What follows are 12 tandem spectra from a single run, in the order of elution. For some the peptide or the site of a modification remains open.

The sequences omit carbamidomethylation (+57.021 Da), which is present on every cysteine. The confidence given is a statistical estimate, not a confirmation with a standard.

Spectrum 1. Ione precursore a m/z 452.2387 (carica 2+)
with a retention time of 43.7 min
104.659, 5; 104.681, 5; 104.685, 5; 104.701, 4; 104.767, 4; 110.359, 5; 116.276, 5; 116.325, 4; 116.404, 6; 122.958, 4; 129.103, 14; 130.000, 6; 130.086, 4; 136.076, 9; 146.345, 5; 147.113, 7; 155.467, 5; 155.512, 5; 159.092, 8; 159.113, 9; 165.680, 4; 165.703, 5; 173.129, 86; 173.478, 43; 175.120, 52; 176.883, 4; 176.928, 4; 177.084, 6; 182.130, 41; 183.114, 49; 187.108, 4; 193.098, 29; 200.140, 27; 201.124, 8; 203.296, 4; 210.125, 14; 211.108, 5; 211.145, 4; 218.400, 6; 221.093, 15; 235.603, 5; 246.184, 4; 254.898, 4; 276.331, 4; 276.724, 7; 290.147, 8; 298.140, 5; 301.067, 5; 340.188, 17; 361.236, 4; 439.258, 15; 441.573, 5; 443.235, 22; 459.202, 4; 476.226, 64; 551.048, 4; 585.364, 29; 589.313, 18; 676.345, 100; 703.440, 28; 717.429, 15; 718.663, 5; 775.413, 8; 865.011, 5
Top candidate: QVSLWDR (confidence 0.99)
Peak labels: 159.092 [imm(W)], 175.120 [y1], 200.140 [a2], 210.125 [b2-H2O], 211.108 [b2-NH3], 290.147 [y2], 298.140 [b3-NH3], 443.235 [precursor-H2O²⁺], 459.202 [y3-NH3], 476.226 [y3], 589.313 [y4], 676.345 [y5], 775.413 [y6]

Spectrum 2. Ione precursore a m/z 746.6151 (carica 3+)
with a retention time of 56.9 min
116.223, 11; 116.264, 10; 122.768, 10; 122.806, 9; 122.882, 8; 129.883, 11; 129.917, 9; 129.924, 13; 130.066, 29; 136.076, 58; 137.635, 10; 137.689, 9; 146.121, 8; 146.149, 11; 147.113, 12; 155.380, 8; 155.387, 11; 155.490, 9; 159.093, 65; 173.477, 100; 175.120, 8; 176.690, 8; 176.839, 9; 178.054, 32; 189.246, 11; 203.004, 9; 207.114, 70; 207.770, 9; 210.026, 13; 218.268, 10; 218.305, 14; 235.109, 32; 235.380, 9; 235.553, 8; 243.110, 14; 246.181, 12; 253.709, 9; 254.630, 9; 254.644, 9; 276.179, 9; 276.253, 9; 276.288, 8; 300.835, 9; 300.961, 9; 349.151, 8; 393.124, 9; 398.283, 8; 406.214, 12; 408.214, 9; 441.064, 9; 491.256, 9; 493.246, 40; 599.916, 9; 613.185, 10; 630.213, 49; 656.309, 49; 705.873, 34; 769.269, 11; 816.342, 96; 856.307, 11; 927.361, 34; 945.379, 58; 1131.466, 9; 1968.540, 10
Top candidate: no reliable match

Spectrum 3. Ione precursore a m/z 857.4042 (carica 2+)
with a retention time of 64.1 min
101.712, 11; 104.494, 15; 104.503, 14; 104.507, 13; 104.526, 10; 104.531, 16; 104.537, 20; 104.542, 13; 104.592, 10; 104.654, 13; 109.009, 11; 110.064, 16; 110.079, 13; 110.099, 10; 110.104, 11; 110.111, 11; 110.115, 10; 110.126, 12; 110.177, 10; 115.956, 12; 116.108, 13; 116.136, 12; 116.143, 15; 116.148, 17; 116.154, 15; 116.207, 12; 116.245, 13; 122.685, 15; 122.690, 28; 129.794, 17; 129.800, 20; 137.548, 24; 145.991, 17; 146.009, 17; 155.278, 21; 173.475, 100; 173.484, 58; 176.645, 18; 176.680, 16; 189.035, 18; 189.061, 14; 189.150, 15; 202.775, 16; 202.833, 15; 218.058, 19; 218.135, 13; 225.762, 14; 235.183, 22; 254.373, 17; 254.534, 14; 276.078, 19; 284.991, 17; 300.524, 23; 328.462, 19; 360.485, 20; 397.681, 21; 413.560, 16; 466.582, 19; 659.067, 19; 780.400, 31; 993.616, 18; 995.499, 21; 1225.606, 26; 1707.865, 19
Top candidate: AGCTVVMTNPLYMEK (confidence 0.55) or something unlisted (confidence 0.45)
Peak labels: 780.400 [y6], 995.499 [y8], 1225.606 [y10]

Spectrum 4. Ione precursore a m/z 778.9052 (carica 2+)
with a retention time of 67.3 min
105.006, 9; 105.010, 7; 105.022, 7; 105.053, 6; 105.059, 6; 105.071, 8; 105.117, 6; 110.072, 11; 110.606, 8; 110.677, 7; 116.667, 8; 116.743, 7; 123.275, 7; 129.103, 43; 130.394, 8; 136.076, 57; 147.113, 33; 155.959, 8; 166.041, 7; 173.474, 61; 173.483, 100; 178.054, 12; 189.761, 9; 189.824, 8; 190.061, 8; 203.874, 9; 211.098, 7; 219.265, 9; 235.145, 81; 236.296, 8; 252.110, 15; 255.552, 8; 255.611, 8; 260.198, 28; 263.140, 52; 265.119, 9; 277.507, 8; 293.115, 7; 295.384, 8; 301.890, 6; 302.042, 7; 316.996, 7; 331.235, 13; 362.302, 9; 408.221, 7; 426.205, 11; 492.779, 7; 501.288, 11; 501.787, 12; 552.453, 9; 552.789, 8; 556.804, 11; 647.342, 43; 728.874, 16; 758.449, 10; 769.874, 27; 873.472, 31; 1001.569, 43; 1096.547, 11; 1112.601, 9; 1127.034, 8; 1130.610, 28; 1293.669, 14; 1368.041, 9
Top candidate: unidentified
Part of the spectrum fits: VYYEKDANLEALK (2+), giving 147.113 [y1], 260.198 [y2], 263.140 [b2], 331.235 [y3], 426.205 [b3], 873.472 [y8], 1001.569 [y9], 1130.610 [y10], 1293.669 [y11]

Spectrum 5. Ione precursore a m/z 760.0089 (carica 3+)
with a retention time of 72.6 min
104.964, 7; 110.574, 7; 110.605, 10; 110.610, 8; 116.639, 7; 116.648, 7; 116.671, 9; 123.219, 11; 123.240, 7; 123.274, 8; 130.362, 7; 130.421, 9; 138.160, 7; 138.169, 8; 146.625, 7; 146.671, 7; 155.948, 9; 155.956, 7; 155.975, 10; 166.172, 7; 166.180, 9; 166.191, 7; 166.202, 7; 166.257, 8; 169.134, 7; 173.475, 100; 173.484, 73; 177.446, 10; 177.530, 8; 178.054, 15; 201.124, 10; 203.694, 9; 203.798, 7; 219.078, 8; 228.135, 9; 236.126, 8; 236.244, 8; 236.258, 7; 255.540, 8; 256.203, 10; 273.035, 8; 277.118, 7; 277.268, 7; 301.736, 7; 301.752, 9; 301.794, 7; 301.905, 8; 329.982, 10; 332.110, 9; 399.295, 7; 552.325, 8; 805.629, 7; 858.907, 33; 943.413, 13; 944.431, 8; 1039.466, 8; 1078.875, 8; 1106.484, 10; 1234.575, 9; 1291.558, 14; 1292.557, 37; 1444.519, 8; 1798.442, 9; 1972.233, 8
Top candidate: VTDDMPVAQMDADWVREDGK (confidence 0.30) or something unlisted (confidence 0.70)
Peak labels: 201.124 [b2], 858.907 [y15²⁺], 1039.466 [y18²⁺]

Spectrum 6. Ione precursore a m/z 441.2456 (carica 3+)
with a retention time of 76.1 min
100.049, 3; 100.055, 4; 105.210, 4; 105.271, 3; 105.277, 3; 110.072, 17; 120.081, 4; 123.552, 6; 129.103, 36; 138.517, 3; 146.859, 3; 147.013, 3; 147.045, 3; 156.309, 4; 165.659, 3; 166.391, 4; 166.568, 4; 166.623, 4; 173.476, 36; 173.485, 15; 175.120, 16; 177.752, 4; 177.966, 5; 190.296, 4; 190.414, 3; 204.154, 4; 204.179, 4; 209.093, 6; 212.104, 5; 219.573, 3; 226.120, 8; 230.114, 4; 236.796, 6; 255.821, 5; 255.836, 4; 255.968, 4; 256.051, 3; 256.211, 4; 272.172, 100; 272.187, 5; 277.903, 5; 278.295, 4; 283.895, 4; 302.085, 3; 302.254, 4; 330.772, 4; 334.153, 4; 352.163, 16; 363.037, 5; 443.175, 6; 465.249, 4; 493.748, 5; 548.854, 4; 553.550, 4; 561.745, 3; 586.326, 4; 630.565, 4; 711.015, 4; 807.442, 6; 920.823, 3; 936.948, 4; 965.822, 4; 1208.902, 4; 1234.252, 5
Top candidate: unassigned

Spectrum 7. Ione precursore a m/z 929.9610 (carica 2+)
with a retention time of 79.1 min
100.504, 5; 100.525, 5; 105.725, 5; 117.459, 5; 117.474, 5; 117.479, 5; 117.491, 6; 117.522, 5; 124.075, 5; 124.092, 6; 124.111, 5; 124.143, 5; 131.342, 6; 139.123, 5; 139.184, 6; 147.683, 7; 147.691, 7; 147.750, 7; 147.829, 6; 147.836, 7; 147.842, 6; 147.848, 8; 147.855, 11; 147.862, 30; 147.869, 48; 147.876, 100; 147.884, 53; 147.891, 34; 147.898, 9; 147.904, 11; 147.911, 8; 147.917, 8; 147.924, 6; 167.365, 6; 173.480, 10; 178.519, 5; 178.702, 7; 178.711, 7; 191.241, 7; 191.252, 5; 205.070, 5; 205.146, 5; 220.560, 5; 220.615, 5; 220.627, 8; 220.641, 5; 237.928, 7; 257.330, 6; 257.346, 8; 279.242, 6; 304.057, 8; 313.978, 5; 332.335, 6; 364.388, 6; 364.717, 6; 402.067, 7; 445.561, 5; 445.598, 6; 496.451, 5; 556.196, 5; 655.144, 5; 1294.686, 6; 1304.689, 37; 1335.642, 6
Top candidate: (+42.01)-NPTEIVQASSSEEAARK (confidence 0.50) or NPTEIVQASSSEEAARK(+42.01) (confidence 0.05) or something unlisted (confidence 0.45)
Peak labels (best match): nothing assigned

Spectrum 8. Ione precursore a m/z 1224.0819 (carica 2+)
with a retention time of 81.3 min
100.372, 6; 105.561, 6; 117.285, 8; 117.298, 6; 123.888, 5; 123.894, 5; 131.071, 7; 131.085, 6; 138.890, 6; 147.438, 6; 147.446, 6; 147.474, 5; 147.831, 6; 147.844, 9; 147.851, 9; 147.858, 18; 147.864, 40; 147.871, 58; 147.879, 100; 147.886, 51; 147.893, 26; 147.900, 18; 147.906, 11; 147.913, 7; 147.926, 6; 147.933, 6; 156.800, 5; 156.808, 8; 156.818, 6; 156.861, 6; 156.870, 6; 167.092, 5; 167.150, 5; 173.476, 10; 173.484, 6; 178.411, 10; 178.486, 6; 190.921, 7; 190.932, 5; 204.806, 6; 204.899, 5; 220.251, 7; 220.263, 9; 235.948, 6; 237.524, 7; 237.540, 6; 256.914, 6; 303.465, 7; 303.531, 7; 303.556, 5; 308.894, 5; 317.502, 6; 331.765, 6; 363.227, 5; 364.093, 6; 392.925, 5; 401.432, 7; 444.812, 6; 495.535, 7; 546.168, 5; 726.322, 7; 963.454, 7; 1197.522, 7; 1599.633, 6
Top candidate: no reliable match

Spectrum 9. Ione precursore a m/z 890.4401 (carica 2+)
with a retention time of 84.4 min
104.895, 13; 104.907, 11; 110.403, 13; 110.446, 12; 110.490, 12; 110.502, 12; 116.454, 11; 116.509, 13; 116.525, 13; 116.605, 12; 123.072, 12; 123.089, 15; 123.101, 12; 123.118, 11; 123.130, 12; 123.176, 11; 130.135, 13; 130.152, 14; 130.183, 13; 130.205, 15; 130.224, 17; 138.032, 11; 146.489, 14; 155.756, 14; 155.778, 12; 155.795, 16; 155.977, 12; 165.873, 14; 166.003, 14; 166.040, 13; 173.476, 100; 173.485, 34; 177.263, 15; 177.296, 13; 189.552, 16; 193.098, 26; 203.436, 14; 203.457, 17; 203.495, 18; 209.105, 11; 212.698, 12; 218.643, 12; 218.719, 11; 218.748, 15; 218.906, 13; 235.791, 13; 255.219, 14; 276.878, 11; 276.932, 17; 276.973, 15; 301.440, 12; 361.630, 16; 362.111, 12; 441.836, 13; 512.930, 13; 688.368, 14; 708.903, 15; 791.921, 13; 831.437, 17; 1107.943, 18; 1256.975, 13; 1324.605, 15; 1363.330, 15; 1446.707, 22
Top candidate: no reliable match

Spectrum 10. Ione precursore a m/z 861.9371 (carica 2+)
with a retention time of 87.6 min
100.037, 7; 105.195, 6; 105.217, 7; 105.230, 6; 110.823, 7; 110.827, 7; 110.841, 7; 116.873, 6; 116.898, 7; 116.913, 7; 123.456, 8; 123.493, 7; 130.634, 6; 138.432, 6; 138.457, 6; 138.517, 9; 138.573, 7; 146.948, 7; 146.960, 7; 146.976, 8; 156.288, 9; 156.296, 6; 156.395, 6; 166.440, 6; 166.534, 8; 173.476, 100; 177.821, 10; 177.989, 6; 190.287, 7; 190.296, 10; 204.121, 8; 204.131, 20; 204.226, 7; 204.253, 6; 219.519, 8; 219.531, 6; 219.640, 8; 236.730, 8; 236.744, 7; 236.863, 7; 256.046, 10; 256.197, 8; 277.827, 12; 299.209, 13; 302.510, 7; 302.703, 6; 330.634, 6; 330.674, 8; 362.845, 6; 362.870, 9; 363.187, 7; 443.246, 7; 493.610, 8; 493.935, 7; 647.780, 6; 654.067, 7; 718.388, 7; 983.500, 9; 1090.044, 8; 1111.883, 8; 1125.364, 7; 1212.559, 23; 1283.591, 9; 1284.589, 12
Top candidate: VETLPGLHPDAVMMGR (confidence 0.30) or something unlisted (confidence 0.70)
Peak labels: 363.187 [y3], 443.246 [b4]

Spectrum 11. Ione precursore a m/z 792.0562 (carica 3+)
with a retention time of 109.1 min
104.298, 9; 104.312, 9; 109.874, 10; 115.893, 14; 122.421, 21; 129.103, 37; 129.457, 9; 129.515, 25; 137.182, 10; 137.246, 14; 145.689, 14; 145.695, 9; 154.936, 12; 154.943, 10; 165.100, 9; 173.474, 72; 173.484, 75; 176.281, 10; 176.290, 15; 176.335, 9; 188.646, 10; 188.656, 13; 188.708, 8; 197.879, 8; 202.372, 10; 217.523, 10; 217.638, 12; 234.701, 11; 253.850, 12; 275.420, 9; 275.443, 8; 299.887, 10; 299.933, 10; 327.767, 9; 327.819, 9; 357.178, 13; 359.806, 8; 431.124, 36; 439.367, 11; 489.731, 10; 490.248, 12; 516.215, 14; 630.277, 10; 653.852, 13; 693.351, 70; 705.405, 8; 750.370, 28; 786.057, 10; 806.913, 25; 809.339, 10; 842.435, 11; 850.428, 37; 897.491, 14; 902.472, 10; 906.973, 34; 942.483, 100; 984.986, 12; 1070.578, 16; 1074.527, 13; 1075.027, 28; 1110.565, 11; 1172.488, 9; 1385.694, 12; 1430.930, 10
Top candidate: QGDM(+15.99)ILSGEGADIKPGNALPMSR at M+1 (confidence 0.90)
Peak labels: 357.178 [int GADI], 431.124 [b4-NH3], 490.248 [y4], 786.057 [precursor-NH3³⁺], 806.913 [y16²⁺], 850.428 [y17²⁺], 906.973 [y18²⁺], 942.483 [y9], 1070.578 [y10], 1172.488 [b12-H2O]

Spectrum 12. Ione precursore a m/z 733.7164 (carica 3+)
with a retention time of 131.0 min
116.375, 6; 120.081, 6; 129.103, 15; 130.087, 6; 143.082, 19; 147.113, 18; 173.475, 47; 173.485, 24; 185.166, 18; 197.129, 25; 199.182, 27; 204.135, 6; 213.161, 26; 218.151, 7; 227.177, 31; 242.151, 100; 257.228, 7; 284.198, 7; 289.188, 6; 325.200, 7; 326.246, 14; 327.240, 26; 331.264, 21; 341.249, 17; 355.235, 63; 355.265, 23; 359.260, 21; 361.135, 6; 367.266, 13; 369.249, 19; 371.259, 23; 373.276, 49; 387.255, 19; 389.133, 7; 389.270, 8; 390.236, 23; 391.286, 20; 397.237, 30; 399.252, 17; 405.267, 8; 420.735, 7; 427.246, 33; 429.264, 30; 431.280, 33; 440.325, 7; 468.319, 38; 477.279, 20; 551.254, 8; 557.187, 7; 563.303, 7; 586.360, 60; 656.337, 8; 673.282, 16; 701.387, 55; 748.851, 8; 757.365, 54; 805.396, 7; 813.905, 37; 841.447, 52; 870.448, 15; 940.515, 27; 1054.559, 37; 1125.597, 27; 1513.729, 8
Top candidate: no confident match

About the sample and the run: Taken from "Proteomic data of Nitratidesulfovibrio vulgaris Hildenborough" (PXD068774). The sample derives from Nitratidesulfovibrio vulgaris str. Hildenborough. Experimental condition: strain: Hildenborough DSM 644; material: whole cell pellet; treatment: no sulfamethoxazole; dose: 0 µM; medium: hydrogen, acetate, sulfate; time: day 31, late stationary phase; extract: tryptic digest of crude extract. Proteolysis was carried out with trypsin. Spectra were recorded on Orbitrap Fusion using HCD fragmentation.